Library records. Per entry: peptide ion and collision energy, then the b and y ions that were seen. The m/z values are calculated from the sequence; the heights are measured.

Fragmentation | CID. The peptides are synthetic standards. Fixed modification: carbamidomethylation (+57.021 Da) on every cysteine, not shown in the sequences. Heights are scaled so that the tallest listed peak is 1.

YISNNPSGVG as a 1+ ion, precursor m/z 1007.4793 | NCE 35
416.214 ... 0.44 "y5"
530.257 ... 0.13 "y6"
592.273 ... 0.28 "b5"
644.300 ... 0.06 "y7"
689.325 ... 0.03 "b6"
731.332 ... 0.35 "y8"
776.357 ... 0.16 "b7"
833.379 ... 0.09 "b8"
932.447 ... 1.00 "b9"

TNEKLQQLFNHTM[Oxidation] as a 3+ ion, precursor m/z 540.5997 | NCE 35
166.053 ... 0.12 "y1"
216.098 ... 0.08 "b2"
267.101 ... 0.02 "y2"
333.139 ... 0.05 "y5++"
345.140 ... 0.04 "b3"
357.693 ... 0.04 "b6++"
389.681 ... 0.05 "y6++"
404.160 ... 0.11 "y3"
421.722 ... 0.18 "b7++"
453.711 ... 0.05 "y7++"
473.235 ... 0.03 "b4"
478.264 ... 0.17 "b8++"
517.740 ... 0.03 "y8++"
518.203 ... 0.19 "y4"
551.798 ... 0.03 "b9++"
574.282 ... 0.03 "y9++"
586.320 ... 0.03 "b5"
608.820 ... 0.01 "b10++"
638.329 ... 0.19 "y10++"
665.271 ... 0.67 "y5"
677.349 ... 0.05 "b11++"
702.851 ... 1.00 "y11++"
714.378 ... 0.08 "b6"
727.873 ... 0.04 "b12++"
759.872 ... 0.19 "y12++"
778.355 ... 0.21 "y6"
842.437 ... 0.10 "b7"
906.414 ... 0.05 "y7"
955.521 ... 0.02 "b8"

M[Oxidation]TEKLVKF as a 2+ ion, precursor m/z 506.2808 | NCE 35
166.086 ... 0.12 "y1"
249.090 ... 0.10 "b2"
253.670 ... 0.02 "y4++"
294.181 ... 0.28 "y2"
359.694 ... 0.14 "b6++"
378.133 ... 0.10 "b3"
382.239 ... 0.02 "y6++"
393.250 ... 0.06 "y3"
423.741 ... 1.00 "b7++"
432.763 ... 0.34 "y7++"
619.312 ... 0.14 "b5"
634.429 ... 0.10 "y5"
718.380 ... 0.84 "b6"
763.471 ... 0.20 "y6"
846.475 ... 0.14 "b7"

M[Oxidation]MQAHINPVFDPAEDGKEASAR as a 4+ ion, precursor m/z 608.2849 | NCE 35
279.083 ... 0.02 "b2"
308.123 ... 0.03 "b5++"
331.185 ... 0.01 "y6++"
359.696 ... 0.04 "y7++"
364.665 ... 0.02 "b6++"
377.519 ... 0.02 "y11+++"
404.225 ... 0.03 "y4"
407.142 ... 0.03 "b3"
417.209 ... 0.03 "y8++"
421.686 ... 0.25 "b7++"
464.885 ... 0.01 "y13+++"
470.212 ... 0.24 "b8++"
478.179 ... 0.03 "b4"
481.731 ... 0.02 "y9++"
497.907 ... 0.02 "y14+++"
517.249 ... 0.04 "y10++"
519.747 ... 0.10 "b9++"
530.258 ... 0.32 "y15+++"
533.268 ... 0.06 "y5"
565.775 ... 0.51 "y11++"
568.273 ... 0.07 "y16+++"
593.281 ... 0.07 "b10++"
615.238 ... 0.04 "b5"
623.289 ... 0.09 "y12++"
633.291 ... 0.01 "b17+++"
650.794 ... 0.08 "b11++"
651.654 ... 0.08 "y18+++"
675.333 ... 0.08 "y19+++"
676.305 ... 0.02 "b18+++"
696.823 ... 1.00 "y13++"
699.321 ... 0.02 "b12++"
718.384 ... 0.24 "y7"
728.322 ... 0.05 "b6"
728.994 ... 0.02 "b20+++"
734.839 ... 0.04 "b13++"
746.357 ... 0.08 "y14++"
752.674 ... 0.02 "b21+++"
761.699 ... 0.03 "y21+++"
794.884 ... 0.40 "y15++"
799.361 ... 0.03 "b14++"
833.411 ... 0.04 "y8"
842.365 ... 0.18 "b7"
851.905 ... 0.07 "y16++"
856.874 ... 0.02 "b15++"
908.447 ... 0.01 "y17++"
1038.486 ... 0.01 "b9"
1130.544 ... 0.02 "y11"

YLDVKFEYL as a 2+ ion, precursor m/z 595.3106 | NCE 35
277.155 ... 0.28 "b2"
295.165 ... 0.16 "y2"
350.189 ... 0.01 "y5++"
383.710 ... 0.02 "b6++"
392.182 ... 0.17 "b3"
424.208 ... 0.01 "y3"
448.232 ... 0.02 "b7++"
457.237 ... 0.02 "y7++"
491.250 ... 0.15 "b4"
513.779 ... 0.01 "y8++"
529.763 ... 0.61 "b8++"
571.276 ... 0.07 "y4"
619.345 ... 0.04 "b5"
699.371 ... 0.21 "y5"
766.413 ... 0.02 "b6"
798.440 ... 0.14 "y6"
895.456 ... 0.26 "b7"
913.467 ... 1.00 "y7"
1026.551 ... 0.04 "y8"
1058.519 ... 0.35 "b8"

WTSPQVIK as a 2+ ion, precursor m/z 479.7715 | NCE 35
147.113 ... 0.06 "y1"
260.197 ... 0.21 "y2"
288.134 ... 0.33 "b2"
359.265 ... 0.06 "y3"
584.377 ... 0.15 "y5"
671.409 ... 1.00 "y6"
772.456 ... 0.15 "y7"
812.430 ... 0.06 "b7"

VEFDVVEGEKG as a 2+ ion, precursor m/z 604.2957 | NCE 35
204.134 ... 0.05 "y2"
229.118 ... 0.27 "b2"
333.177 ... 0.02 "y3"
376.187 ... 0.07 "b3"
390.198 ... 0.15 "y4"
416.706 ... 0.05 "y8++"
490.240 ... 0.13 "y9++"
491.214 ... 0.16 "b4"
519.241 ... 0.21 "y5"
554.761 ... 0.05 "y10++"
566.780 ... 0.24 "b10++"
590.282 ... 0.17 "b5"
618.309 ... 0.32 "y6"
689.350 ... 0.19 "b6"
717.378 ... 0.14 "y7"
818.393 ... 0.12 "b7"
832.405 ... 0.21 "y8"
875.415 ... 0.02 "b8"
979.473 ... 1.00 "y9"
1004.457 ... 0.22 "b9"
1108.516 ... 0.05 "y10"

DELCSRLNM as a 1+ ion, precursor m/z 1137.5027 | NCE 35
518.192 ... 0.01 "b4"
620.318 ... 0.03 "y5"
761.325 ... 0.09 "b6"
780.349 ... 0.02 "y6"
874.409 ... 0.04 "b7"
893.433 ... 0.43 "y7"
988.452 ... 0.11 "b8"
1022.476 ... 1.00 "y8"